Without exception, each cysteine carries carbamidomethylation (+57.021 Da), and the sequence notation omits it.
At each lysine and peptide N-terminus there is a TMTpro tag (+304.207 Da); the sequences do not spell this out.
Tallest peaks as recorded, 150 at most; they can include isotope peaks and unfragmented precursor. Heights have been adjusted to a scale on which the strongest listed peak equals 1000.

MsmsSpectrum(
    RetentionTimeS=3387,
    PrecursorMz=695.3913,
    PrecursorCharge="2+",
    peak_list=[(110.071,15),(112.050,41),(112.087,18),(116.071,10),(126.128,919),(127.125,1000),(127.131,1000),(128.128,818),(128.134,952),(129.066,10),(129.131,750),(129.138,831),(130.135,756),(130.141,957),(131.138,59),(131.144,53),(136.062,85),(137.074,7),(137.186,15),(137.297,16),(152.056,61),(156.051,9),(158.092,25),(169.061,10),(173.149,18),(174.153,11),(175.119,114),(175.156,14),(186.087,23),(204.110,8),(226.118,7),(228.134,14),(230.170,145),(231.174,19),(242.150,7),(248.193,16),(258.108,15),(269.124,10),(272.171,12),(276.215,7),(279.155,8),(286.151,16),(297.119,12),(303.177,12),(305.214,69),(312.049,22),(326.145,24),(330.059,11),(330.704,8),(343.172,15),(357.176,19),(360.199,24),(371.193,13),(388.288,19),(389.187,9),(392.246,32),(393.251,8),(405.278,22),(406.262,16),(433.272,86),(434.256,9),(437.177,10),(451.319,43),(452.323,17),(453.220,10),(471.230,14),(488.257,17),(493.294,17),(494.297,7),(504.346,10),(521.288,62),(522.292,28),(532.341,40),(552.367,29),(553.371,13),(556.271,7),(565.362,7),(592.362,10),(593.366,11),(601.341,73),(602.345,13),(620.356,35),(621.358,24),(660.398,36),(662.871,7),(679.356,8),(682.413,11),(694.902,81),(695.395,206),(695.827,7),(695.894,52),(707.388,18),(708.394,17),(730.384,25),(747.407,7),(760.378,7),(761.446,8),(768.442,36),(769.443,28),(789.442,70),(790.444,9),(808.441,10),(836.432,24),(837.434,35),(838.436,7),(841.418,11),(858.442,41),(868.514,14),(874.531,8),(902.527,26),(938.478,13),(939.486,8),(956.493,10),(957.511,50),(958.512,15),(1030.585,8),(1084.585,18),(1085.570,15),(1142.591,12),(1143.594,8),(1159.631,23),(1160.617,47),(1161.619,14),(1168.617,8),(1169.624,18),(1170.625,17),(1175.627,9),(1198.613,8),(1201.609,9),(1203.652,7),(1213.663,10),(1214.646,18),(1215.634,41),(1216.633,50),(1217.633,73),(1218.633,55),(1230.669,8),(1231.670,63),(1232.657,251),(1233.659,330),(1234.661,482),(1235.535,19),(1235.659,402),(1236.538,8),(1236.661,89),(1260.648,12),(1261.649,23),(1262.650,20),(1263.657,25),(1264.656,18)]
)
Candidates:
1) QVQELQGQR (0.99)
Modified residues: only the fixed ones | Chemical formula: C52[13C]7H101N17[15N]2O19 | Bonds covered: 8 of 8 | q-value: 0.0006 | Organism: Homo sapiens
Fragment matches: 175.119 y1+, 303.177 y2+, 360.199 y3+, 488.257 y4+, 601.341 y5+, 730.384 y6+, 858.442 y7+, 957.511 y8+, 433.272 b1+, 532.341 b2+, 660.398 b3+, 789.442 b4+, 902.527 b5+, 1030.585 b6+, 158.092 y1-NH3+, 286.151 y2-NH3+, 343.172 y3-NH3+, 471.230 y4-NH3+, 841.418 y7-NH3+, 405.278 a1+, 504.346 a2+, 761.446 a4+, 874.531 a5+, 695.395 precursor++, 357.176 internal VQE, 371.193 internal QEL, 112.087 Imm-R-NH3, 305.214 cleaved tag, 126.128 tag reporter, 127.125 tag reporter, 127.131 tag reporter, 128.128 tag reporter, 128.134 tag reporter, 129.131 tag reporter, 129.138 tag reporter, 130.135 tag reporter, 130.141 tag reporter, 131.138 tag reporter, 131.144 tag reporter, 602.345 y5+ 13C, 695.894 precursor++ 13C, 790.444 b4+ 13C, 958.512 y8+ 13C

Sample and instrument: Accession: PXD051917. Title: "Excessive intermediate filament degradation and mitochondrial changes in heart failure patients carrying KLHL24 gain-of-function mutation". Organism of origin: Homo sapiens. Proteins were subjected to digestion with trypsin. Instrument used: Orbitrap Exploris 480. Fragmentation used: HCD.